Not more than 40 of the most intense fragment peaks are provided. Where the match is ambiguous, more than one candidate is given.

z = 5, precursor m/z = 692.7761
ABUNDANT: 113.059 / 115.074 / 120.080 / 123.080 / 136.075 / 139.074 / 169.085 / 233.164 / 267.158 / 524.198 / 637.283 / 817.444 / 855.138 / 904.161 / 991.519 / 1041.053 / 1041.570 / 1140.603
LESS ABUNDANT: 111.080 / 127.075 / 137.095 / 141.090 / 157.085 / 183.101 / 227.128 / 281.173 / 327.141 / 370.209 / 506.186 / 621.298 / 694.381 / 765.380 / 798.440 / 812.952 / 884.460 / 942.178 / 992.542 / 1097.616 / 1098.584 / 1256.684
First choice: SGYSEIIFLGAQIVSKQIFTHPKDTFYITR, very likely, 90%
Mods: none
Formula: C162H247N39O45
Share of listed intensity explained: 51%
Source protein: Actin-like protein ARP9 (ARP9, Q05123)
Species: Saccharomyces cerevisiae
Order not fixed by the main ion series: S1-E5, A11-Q12, S15-F19, T20-H21, P22-R30
Explained peaks: 1140.60 (y_9) | 991.52 (y_16^2) | 1041.05 (y_17^2) | 694.38 (y_17^3) | 1097.62 (y_18^2) | 798.44 (y_20^3) | 817.44 (y_21^3) | 855.14 (y_22^3) | 904.16 (y_23^3) | 524.20 (b_5) | 637.28 (b_6) | 1041.57 (b_19^2) | 506.19 (b_5-H2O) | 370.21 (int. LGAQ) | 120.08 (imm(F)) | 136.08 (imm(Y))

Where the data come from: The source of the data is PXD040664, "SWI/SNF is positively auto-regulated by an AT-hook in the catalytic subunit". Sample from Saccharomyces cerevisiae. Recorded for this sample: material: purified SWI/SNF complex bound to nucleosomes; treatment: BS3 crosslinking; dose: 115 uM BS3; time: 2 h crosslinking. Proteins were proteolysed with trypsin. Which instrument and fragmentation? LTQ Orbitrap Elite and HCD.